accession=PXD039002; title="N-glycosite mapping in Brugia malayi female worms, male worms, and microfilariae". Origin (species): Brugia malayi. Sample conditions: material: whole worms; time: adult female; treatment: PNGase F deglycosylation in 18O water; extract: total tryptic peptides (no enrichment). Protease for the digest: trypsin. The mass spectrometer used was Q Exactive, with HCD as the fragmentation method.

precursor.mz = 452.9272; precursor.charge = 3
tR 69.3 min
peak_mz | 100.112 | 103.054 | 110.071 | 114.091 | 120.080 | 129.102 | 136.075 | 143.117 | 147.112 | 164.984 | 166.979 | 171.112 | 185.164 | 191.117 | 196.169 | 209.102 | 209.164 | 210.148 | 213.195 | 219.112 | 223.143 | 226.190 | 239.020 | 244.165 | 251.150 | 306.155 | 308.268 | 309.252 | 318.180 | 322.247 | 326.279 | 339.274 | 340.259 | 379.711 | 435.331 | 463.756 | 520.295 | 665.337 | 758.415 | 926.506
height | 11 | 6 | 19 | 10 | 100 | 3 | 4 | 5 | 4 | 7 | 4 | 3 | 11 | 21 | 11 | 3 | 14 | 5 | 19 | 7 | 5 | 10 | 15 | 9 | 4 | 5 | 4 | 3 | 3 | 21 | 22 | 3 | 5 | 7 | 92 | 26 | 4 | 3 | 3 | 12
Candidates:
1. FAVIPAHLTYPK	99%
Elemental formula: C67H101N15O15; Calculated monoisotopic mass: 1355.7602 Da; Mass error: -0.3 ppm; Organism: Brugia malayi; Precursor neutral mass: 1355.760 Da; Order not shown by the fragments: F1-A2, P5-A6, H7-Y10
Marked peaks: 147.11 y1 +K, 244.17 y2 +P, 758.42 y6, 379.71 y6^2+, 926.51 y8 +PA, 463.76 y8^2+, 520.30 y9^2+ +I, 219.11 b2 +FA, 318.18 b3 +V, 129.10 y1-H2O, 191.12 a2, 143.12 internal-AV-CO, 171.11 internal-AV, 209.10 internal-AH, 251.15 internal-HL, 306.16 internal-PAH, 110.07 Imm-H, 120.08 Imm-F, 136.08 Imm-Y